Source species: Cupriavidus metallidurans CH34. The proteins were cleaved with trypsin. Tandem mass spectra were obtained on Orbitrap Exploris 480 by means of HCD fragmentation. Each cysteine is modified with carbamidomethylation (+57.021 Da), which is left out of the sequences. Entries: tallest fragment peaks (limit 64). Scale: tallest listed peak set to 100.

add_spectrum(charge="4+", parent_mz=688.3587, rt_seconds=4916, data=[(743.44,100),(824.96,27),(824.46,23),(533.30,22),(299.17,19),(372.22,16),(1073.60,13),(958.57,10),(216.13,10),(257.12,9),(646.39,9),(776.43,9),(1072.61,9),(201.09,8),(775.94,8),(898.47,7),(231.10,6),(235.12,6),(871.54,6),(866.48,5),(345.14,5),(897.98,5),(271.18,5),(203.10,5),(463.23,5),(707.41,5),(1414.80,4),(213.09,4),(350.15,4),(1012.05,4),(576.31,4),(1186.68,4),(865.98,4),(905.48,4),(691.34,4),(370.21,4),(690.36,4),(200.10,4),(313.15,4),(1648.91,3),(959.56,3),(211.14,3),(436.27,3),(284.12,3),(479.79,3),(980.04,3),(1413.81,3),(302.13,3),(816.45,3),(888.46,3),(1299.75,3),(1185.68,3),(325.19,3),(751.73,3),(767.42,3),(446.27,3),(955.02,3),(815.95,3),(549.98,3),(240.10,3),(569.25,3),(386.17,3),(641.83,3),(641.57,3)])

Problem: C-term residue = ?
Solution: Residue: arginine (R).

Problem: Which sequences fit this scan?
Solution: LGQAETENLM(ox)PHDLINSKPISSAIR
Probability: 0.99
Runners-up: n/a

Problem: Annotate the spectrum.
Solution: {"200.10": "int QA", "201.09": "int AE", "203.10": "int ET-CO", "211.14": "int PI", "213.09": "int ET-H2O", "216.13": "int SK", "231.10": "int ET", "235.12": "int PH", "257.12": "int GQA", "271.18": "a3", "284.12": "int AET-H2O", "299.17": "b3", "302.13": "int AET", "345.14": "int TEN", "350.15": "int PHD", "370.21": "b4", "372.22": "y7²⁺", "386.17": "int GQAE", "436.27": "y8²⁺", "446.27": "y4", "463.23": "int PHDL", "479.79": "y9²⁺", "533.30": "y5", "549.98": "y15³⁺", "576.31": "int PHDLI", "646.39": "y6", "690.36": "int PHDLIN", "707.41": "y13²⁺", "743.44": "y7", "767.42": "y14-NH3²⁺", "775.94": "y14²⁺", "815.95": "y15-NH3²⁺", "816.45": "y15-NH3²⁺ 13C", "824.46": "y15²⁺", "824.96": "y15²⁺ 13C", "865.98": "y16-CH4SO²⁺", "866.48": "y16-CH4SO²⁺ 13C", "871.54": "y8", "897.98": "y16²⁺", "958.57": "y9", "1072.61": "y10", "1413.81": "y13", "1414.80": "y13 13C"}

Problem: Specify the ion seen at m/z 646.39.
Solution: The annotation at m/z 646.39 is y6, which stands for the last 6 residues (ISSAIR), charge 1+.

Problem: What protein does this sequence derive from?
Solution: DNA-directed RNA polymerase subunit beta (rpoB, Q1LI20), residues 483 to 507.

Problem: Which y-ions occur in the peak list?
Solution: y4, y5, y6, y7, y8, y9, y10, y13, y14, y15 and y16.

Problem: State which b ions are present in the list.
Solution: b3 and b4.